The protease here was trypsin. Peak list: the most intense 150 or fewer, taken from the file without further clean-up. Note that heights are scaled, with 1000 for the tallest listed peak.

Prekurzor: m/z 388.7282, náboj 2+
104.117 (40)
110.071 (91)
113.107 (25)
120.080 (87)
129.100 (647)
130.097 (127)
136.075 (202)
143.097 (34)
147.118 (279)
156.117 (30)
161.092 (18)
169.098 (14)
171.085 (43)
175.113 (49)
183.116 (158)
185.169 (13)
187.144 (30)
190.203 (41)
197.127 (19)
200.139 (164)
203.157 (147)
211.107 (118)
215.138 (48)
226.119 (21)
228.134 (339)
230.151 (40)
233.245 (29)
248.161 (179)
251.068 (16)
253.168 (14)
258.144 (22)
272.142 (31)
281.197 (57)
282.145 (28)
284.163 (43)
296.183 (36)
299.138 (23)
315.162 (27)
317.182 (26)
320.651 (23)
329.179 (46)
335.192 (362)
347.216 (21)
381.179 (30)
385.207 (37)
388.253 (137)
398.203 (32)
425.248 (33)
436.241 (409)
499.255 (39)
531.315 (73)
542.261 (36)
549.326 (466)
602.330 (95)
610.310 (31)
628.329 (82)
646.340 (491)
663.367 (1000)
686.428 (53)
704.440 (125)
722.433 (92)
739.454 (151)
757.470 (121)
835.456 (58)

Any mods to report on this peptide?
Negative.

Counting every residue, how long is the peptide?
Number of residues: 7.

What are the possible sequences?
INLTSTK
Match confidence: confident, 99%
Other possibilities: nothing close

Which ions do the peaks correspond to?
int. LT-CO = 187.144, int. LT-H2O = 197.127, a2 = 200.139, b2-NH3 = 211.107, int. LT = 215.138, b2 = 228.134, y2-H2O = 230.151, y2 = 248.161, y3-H2O = 317.182, y3 = 335.192, y4 = 436.241, y5-H2O = 531.315, y5 = 549.326, y6-NH3 = 646.340, y6 = 663.367

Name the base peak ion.
The ion observed at m/z 663.367 is y6. It represents the last 6 residues (NLTSTK), charge 1+.

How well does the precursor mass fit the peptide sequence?
The calculated m/z equals 388.7293; accordingly, the error equals -2.7 ppm.

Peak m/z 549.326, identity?
Identity of m/z 549.326: y5 - the last 5 residues (LTSTK), charge 1+.